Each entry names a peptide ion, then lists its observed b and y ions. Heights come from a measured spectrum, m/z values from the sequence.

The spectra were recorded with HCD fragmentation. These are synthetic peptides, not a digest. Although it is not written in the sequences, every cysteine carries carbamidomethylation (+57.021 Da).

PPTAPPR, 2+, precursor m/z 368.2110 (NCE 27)
175.119	3	y_1
195.113	5	b_2
220.634	1	y_4++
272.172	1	y_2
296.160	2	b_3
319.685	100	y_6++
367.198	5	b_4
369.224	23	y_3
440.262	32	y_4
541.309	55	y_5
638.362	89	y_6

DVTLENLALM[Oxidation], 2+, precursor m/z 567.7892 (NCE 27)
166.053	100	y_1
215.103	31	b_2
279.137	63	y_2
316.150	22	b_3
350.174	21	y_3
429.234	6	b_4
463.258	9	y_4
558.277	6	b_5
577.301	9	y_5
672.320	5	b_6
706.344	9	y_6
785.404	14	b_7
819.428	7	y_7
856.441	16	b_8
920.476	14	y_8
969.525	3	b_9

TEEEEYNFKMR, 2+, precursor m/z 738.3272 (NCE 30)
175.119	35	y_1
231.098	100	b_2
306.159	19	y_2
360.140	26	b_3
434.254	22	y_3
489.183	7	b_4
558.761	8	y_8++
581.323	21	y_4
623.282	40	y_9++
687.803	15	y_10++
695.366	49	y_5
858.429	74	y_6
987.472	64	y_7
1116.514	63	y_8
1245.557	89	y_9

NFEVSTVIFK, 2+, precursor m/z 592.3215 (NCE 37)
147.113	41	y_1
262.119	66	b_2
294.181	100	y_2
391.161	51	b_3
407.265	55	y_3
506.334	19	y_4
607.381	15	y_5
694.413	66	y_6
793.482	61	y_7
922.524	46	y_8

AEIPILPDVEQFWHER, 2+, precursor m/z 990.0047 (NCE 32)
175.119	4	y_1
201.087	25	b_2
304.162	3	y_2
314.171	11	b_3
411.224	14	b_4
441.220	7	y_3
524.308	19	b_5
565.773	2	y_8++
623.286	1	y_9++
627.300	7	y_4
637.392	4	b_6
671.812	23	y_10++
728.354	15	y_11++
774.368	6	y_5
784.896	1	y_12++
833.423	10	y_13++
889.965	1	y_14++
902.427	8	y_6
1031.469	8	y_7
1130.538	16	y_8
1245.565	5	y_9
1342.617	100	y_10
1455.702	13	y_11
1568.786	3	y_12
1665.838	14	y_13

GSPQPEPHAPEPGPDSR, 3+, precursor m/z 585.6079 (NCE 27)
145.061	4	b_2
262.151	13	y_2
314.656	5	y_6++
427.704	11	y_8++
463.222	3	y_9++
531.752	3	y_10++
580.278	38	y_11++
628.305	13	y_6
693.320	100	b_7
693.326	100	y_13++
747.336	3	b_15++
757.348	6	y_7
757.355	6	y_14++
805.882	13	y_15++
854.400	25	y_8
925.437	4	y_9

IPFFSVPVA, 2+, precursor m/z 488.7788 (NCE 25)
189.123	2	y_2
286.176	14	y_3
505.281	2	b_4
592.313	4	b_5
691.381	100	b_6
788.434	4	b_7
887.503	9	b_8

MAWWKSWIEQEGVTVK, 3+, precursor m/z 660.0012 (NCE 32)
147.113	32	y_1
203.085	53	b_2
246.181	20	y_2
347.229	52	y_3
389.164	35	b_3
446.297	9	y_4
503.319	62	y_5
575.244	6	b_4
632.361	59	y_6
702.380	51	y_12++
760.420	62	y_7
790.370	9	b_6
795.420	32	y_13++
888.459	22	y_14++
889.463	100	y_8
923.978	11	y_15++
976.450	19	b_7
1002.547	42	y_9
1089.534	7	b_8
1188.626	23	y_10
1275.658	68	y_11
1403.753	16	y_12

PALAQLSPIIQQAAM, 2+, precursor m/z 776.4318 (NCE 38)
150.058	41	y_1
169.097	44	b_2
221.095	23	y_2
282.181	56	b_3
292.133	6	y_3
353.218	36	b_4
420.191	3	y_4
481.277	61	b_5
594.361	60	b_6
681.393	64	b_7
778.446	19	b_8
891.530	100	b_9
1004.614	29	b_10
1132.672	6	b_11

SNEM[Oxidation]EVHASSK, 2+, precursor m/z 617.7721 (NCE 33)
147.113	83	y_1
202.082	79	b_2
234.145	32	y_2
321.177	64	y_3
331.125	29	b_3
392.214	70	y_4
517.235	27	y_9++
529.273	100	y_5
574.256	35	y_10++
628.341	50	y_6
757.384	57	y_7
904.419	48	y_8
1033.462	23	y_9

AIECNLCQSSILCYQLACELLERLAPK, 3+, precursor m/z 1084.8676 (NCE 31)
147.113	19	y_1
185.128	63	b_2
244.166	100	y_2
314.171	23	b_3
315.203	20	y_3
474.202	8	b_4
584.388	15	y_5
588.245	20	b_5
650.358	13	y_11++
701.329	31	b_6
713.430	14	y_6
852.461	22	y_14++
932.476	21	y_15++
939.599	16	y_8
989.018	24	y_16++
1045.560	14	y_17++
1132.593	43	y_19++
1196.622	15	y_20++
1228.672	18	y_10
1276.637	44	y_21++
1299.709	44	y_11
1412.793	18	y_12
1540.852	11	y_13

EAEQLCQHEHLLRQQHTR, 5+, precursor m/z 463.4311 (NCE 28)
175.119	4	y_1
201.087	5	b_2
276.167	2	y_2
351.209	4	y_8+++
396.895	5	y_9+++
439.909	5	y_10+++
469.768	16	y_7++
485.596	34	y_11+++
526.310	18	y_8++
528.282	19	y_12+++
541.284	1	y_4
581.625	100	y_13+++
594.839	13	y_9++
619.320	37	y_14+++
659.360	9	y_10++
662.006	2	y_15+++
727.890	7	y_11++

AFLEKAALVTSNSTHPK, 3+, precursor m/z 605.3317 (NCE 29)
147.113	8	y_1
191.116	55	y_3++
219.113	38	b_2
244.166	42	y_2
332.197	9	b_3
342.177	3	y_6++
366.208	3	b_7++
381.224	8	y_3
385.693	13	y_7++
422.750	6	b_8++
436.217	30	y_8++
461.239	7	b_4
472.284	5	b_9++
482.272	12	y_4
485.751	12	y_9++
522.808	7	b_10++
569.304	30	y_5
589.334	4	b_5
613.330	4	y_12++
660.372	10	b_6
677.378	11	y_13++
683.347	42	y_6
717.385	2	b_14++
731.409	34	b_7
741.899	17	y_14++
770.379	70	y_7
785.915	8	b_15++
798.441	35	y_15++
834.441	1	b_16++
844.493	85	b_8
871.427	100	y_8
871.975	3	y_16++
943.561	31	b_9
970.495	17	y_9
1044.609	3	b_10
1083.579	4	y_10
1154.616	4	y_11
1225.654	2	y_12
1433.763	2	b_14

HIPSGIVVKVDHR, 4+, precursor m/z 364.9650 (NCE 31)
175.119	20	y_1
251.150	78	b_2
284.840	1	y_7+++
312.178	100	y_2
327.688	27	y_5++
377.222	19	y_6++
426.756	11	y_7++
427.205	13	y_3
435.235	2	b_4
483.298	1	y_8++
492.257	31	b_5
511.809	1	y_9++
526.273	41	y_4
605.341	5	b_6
654.368	40	y_5
753.437	10	y_6
852.505	2	y_7